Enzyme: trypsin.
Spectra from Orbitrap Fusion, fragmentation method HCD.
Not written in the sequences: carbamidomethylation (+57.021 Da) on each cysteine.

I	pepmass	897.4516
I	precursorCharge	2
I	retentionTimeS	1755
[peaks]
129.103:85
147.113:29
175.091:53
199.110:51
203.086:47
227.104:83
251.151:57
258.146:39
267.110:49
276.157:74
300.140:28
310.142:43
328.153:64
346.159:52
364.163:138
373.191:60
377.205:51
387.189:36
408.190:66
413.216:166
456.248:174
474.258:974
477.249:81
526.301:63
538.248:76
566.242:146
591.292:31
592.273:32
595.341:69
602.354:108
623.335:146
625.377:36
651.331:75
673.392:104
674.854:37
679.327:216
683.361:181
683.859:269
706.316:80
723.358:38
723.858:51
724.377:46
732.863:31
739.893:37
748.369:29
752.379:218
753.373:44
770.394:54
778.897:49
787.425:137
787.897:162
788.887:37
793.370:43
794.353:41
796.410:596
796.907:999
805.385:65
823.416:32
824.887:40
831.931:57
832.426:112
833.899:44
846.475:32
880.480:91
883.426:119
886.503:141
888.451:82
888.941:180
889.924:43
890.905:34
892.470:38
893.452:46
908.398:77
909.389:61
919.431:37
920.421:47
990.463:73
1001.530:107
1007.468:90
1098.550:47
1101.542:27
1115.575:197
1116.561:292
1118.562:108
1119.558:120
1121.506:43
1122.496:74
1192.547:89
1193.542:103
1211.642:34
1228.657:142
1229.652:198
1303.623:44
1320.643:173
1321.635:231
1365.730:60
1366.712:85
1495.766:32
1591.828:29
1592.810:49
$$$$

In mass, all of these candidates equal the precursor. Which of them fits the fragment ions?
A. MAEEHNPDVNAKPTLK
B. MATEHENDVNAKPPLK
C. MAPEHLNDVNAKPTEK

C
Totals of matched b and y ions: 5 for A, 5 for B and 25 for C.

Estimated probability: 99%
Ion assignments: 147.113 (y1) | 276.157 (y2) | 377.205 (y3) | 474.258 (y4) | 602.354 (y5) | 673.392 (y6) | 886.503 (y8) | 1001.530 (y9) | 1115.575 (y10) | 1228.657 (y11) | 1365.730 (y12) | 683.361 (y12++) | 1591.828 (y14) | 796.410 (y14++) | 831.931 (y15++) | 203.086 (b2) | 300.140 (b3) | 566.242 (b5) | 679.327 (b6) | 793.370 (b7) | 908.398 (b8) | 1007.468 (b9) | 1121.506 (b10) | 1192.547 (b11) | 1320.643 (b12) | 129.103 (y1-H2O) | 258.146 (y2-H2O) | 456.248 (y4-H2O) | 1098.550 (y10-NH3) | 1211.642 (y11-NH3) | 674.854 (y12-NH3++) | 787.897 (y14-NH3++) | 823.416 (y15-NH3++) | 1303.623 (b12-NH3) | 175.091 (a2) | 538.248 (a5) | 651.331 (a6) | 888.451 (p-H2O++) | 888.941 (p-NH3++) | 199.110 (internal-PT) | 227.104 (internal-PE) | 251.151 (internal-HL) | 267.110 (internal-EH) | 310.142 (internal-PTE-H2O) | 328.153 (internal-PTE) | 364.163 (internal-PEH) | 477.249 (internal-PEHL) | 591.292 (internal-PEHLN) | 706.316 (internal-PEHLND) | 683.859 (y12++ M+1) | 796.907 (y14++ M+1) | 832.426 (y15++ M+1) | 1193.542 (b11 M+1) | 1229.652 (y11 M+1)